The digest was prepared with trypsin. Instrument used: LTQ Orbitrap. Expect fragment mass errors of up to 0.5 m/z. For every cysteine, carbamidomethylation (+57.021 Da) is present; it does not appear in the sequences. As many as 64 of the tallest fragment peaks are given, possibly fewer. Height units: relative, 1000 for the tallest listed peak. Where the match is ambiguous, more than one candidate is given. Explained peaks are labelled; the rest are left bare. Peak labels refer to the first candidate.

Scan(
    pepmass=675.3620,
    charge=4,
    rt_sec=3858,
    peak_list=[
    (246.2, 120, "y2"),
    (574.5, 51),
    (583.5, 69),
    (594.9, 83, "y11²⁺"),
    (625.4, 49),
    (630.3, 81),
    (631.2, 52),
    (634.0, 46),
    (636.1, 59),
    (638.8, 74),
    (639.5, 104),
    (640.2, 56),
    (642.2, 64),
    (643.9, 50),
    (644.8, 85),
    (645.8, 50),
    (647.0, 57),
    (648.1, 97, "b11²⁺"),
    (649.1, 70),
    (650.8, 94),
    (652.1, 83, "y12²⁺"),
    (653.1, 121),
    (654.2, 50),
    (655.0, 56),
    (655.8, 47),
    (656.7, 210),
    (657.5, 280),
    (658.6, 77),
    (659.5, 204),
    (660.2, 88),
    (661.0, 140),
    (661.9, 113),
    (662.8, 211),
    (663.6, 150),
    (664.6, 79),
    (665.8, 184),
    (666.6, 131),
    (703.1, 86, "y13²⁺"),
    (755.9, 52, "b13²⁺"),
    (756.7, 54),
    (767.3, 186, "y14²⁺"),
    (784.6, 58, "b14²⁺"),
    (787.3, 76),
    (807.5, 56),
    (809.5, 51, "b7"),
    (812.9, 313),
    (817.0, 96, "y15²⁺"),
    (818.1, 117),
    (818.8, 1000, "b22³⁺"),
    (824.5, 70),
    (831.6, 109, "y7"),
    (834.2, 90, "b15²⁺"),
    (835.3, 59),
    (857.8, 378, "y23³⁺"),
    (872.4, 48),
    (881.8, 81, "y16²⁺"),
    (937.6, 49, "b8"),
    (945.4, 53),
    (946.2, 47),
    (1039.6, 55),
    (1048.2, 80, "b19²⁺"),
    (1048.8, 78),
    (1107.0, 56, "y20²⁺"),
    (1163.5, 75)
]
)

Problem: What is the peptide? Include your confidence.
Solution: KTQKPLIQEVETDGVSNNIKDDVK
Posterior probability: 0.99